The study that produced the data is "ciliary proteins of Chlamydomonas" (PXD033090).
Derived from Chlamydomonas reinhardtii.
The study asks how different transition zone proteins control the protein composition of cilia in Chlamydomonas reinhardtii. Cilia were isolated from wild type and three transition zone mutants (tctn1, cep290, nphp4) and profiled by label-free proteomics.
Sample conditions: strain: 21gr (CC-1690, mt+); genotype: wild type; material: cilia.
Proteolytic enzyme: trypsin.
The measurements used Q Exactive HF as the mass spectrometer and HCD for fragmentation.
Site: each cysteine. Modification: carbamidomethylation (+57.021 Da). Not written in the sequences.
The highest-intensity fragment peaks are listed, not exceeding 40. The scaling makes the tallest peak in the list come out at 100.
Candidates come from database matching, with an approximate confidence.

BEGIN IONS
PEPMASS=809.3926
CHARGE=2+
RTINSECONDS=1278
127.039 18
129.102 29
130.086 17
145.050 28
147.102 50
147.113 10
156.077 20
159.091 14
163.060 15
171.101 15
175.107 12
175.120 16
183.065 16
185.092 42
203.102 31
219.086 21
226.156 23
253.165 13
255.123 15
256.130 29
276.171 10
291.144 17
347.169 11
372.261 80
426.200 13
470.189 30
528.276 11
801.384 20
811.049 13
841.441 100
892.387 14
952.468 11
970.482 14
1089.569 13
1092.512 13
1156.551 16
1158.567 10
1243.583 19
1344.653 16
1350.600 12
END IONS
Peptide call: TTATSWEPGAEDPKK
Certainty: 99%
PTMs: none; Monoisotopic mass: 1616.7682 Da; Error: +1.5 ppm; Share of listed intensity explained: 56%; Cleavages seen: 8 of 14; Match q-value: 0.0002; Organism: Chlamydomonas reinhardtii; Precursor neutral mass: 1616.771 Da; Order not fixed by the main ion series: P8-D12, P13-K14
Peak labels:
129.102	y1-H2O+
130.086	y1-NH3+
147.113	y1+
159.091	imm(W)
175.107	a2+
185.092	b2-H2O+
203.102	b2+
226.156	int PK
256.130	b3-H2O+
372.261	y3+
470.189	int PGAED
841.441	y8+
952.468	y9-H2O+
970.482	y9+
1156.551	y10+
1243.583	y11+
1344.653	y12+